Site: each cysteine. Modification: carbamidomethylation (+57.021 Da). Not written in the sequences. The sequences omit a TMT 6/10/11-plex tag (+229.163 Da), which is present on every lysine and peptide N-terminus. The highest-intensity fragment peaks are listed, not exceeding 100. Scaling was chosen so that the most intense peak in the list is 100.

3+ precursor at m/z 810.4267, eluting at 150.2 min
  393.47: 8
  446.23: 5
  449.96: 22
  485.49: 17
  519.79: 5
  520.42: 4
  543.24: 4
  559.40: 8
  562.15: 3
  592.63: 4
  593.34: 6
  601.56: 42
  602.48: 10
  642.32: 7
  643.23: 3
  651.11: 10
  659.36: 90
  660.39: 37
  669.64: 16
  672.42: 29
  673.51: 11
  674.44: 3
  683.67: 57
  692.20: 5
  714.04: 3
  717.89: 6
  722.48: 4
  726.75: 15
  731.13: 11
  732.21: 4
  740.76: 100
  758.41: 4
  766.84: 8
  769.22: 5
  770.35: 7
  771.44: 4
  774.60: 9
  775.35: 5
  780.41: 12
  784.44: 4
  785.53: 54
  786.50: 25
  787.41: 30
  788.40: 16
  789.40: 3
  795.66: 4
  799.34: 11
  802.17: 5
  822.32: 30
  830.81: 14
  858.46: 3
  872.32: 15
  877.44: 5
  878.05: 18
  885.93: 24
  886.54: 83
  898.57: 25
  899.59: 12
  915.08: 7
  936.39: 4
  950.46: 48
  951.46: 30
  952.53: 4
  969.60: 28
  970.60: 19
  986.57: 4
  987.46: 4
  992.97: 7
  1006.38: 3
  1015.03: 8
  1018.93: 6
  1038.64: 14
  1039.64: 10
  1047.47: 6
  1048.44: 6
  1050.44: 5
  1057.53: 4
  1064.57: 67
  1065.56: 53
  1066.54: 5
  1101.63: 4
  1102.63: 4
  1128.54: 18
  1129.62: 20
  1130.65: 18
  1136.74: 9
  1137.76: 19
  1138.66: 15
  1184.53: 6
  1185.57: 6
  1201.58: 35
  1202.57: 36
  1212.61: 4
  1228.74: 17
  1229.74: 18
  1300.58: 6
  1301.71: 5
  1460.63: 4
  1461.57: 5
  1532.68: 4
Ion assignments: [(659.36, "y5"), (787.41, "y6"), (950.46, "y7"), (1064.57, "y8"), (1201.58, "y9"), (601.56, "y9^2"), (1300.58, "y10"), (651.11, "y10^2"), (1460.63, "y11"), (731.13, "y11^2"), (766.84, "y12^2"), (446.23, "b2"), (559.40, "b3"), (672.42, "b4"), (785.53, "b5"), (898.57, "b6"), (449.96, "b6^2"), (969.60, "b7"), (485.49, "b7^2"), (1129.62, "b8"), (1228.74, "b9"), (683.67, "b10^2"), (740.76, "b11^2"), (822.32, "b12^2"), (885.93, "b13^2"), (1128.54, "b17^2"), (770.35, "y6-NH3"), (1047.47, "y8-NH3"), (1184.53, "y9-NH3"), (1101.63, "a8"), (660.39, "y5+i"), (673.51, "b4+i"), (771.44, "y6-NH3+i"), (786.50, "b5+i"), (788.40, "y6+i"), (899.59, "b6+i"), (951.46, "y7+i"), (970.60, "b7+i"), (1065.56, "y8+i"), (1130.65, "b8+i"), (1301.71, "y10+i")]
Shortlist:
1. SQ[Deamidated]LLLLACVHNYQPCVQR [98%]
Modifications: deamidation on Q2 | Chemical formula: C103[13C]4H174N29[15N]O30S2 | Calculated monoisotopic mass: 2428.2558 Da | Precursor error: +1.0 ppm | Matched intensity: 67% | Bonds covered: 13 of 17 | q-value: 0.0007 | Source protein: Endoplasmic reticulum aminopeptidase 1 (ERAP1, Q9NZ08) | Residues: 729-746 | Species: Homo sapiens | Neutral mass: 2428.258 Da

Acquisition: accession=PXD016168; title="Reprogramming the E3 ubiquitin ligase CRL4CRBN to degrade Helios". The sample derives from Homo sapiens. Recorded for this sample: run type: fraction series; strain: Jurkat; material: cells; health: T-cell acute lymphoblastic leukemia cell line; time: 4 hours; tmt channels: vehicle (DMSO) x3, ALV1 1 µM, ALV2 1 µM; fraction: 2. The peptides come from proteins digested with trypsin. Recorded with CID fragmentation (instrument: Orbitrap Fusion Lumos). Low-resolution MS/MS; allow 0.5 m/z on fragment masses.